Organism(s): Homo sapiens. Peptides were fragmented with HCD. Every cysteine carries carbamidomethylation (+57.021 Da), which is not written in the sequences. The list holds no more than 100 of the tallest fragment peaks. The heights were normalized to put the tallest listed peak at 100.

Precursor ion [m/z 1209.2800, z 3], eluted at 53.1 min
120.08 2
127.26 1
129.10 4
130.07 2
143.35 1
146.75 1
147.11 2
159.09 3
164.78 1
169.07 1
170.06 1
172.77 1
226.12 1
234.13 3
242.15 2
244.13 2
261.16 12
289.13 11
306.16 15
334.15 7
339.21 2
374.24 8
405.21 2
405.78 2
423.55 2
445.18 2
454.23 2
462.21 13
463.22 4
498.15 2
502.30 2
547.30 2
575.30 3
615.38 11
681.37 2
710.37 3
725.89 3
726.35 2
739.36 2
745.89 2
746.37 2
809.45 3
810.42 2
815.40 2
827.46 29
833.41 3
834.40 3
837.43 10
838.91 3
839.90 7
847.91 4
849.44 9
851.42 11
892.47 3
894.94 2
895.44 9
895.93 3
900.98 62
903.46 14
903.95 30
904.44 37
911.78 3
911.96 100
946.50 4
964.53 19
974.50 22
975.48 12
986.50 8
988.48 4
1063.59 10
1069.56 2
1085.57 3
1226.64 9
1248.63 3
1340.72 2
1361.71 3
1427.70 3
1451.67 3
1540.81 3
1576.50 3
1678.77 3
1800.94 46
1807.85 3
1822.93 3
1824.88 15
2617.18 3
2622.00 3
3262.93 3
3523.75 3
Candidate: (+43.01)-ASCSLEDIVIAAPEGLRWFQLYVHPDLQLNK, probability 90%
Elemental formula: C164H253N43O48S; Precursor error: -6.0 ppm; Protein match: 2-Hydroxyacid oxidase 2 (HAO2, Q9NYQ3); Observed mass: 3624.818 Da; Residues the ladder does not order: A1-R17, W18-L21, P25-D26
Identified fragments: 120.08: immonium F; 129.10: y1-H2O; 147.11: y1; 159.09: immonium W; 244.13: y2-NH3; 261.16: y2; 374.24: y3; 454.23: internal PDLQ; 462.21: internal WFQ; 502.30: y4; 575.30: internal WFQL; 615.38: y5; 725.89: y12-NH3++; 809.45: y7-H2O; 827.46: y7; 892.47: y14-NH3++; 900.98: y14++; 904.44: b17-H2O++; 946.50: y8-H2O; 964.53: y8; 1063.59: y9; 1226.64: y10; 1800.94: y14